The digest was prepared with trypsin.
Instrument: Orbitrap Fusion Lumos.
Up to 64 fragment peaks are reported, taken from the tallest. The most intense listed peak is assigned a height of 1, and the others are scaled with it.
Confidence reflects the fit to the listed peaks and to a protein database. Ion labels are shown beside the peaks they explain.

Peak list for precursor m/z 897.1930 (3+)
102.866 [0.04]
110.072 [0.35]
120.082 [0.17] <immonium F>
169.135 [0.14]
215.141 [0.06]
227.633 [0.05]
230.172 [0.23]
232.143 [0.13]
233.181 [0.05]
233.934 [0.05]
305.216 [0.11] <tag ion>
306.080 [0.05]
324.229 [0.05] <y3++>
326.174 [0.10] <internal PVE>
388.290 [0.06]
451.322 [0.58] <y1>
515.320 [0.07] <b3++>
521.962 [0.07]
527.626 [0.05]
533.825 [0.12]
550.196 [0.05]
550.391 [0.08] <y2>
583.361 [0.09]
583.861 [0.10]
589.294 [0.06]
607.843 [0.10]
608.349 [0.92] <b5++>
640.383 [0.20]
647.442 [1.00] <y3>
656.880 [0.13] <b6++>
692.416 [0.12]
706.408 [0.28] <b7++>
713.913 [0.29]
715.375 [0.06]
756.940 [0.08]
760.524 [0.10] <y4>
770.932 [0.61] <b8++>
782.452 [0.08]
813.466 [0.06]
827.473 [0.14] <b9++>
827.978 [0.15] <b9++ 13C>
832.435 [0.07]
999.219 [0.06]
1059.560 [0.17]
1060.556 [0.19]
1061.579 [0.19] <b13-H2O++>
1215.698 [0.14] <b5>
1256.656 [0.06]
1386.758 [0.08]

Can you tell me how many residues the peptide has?
Its length is 15 residues.

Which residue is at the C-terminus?
K = lysine.

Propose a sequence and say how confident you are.
[+304.2071]-K[+304.2071]YEADPVELFEIPVK[+304.2071]
Est. probability: 99%

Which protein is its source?
Glycerophosphocholine phosphodiesterase GPCPD1 (Gpcpd1, Q8C0L9), residues 387 to 401.

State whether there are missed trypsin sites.
Cleavage did not occur after K1; the total is 1.

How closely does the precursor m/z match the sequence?
The mass error is +0.4 ppm, as the calculated m/z is 897.1926.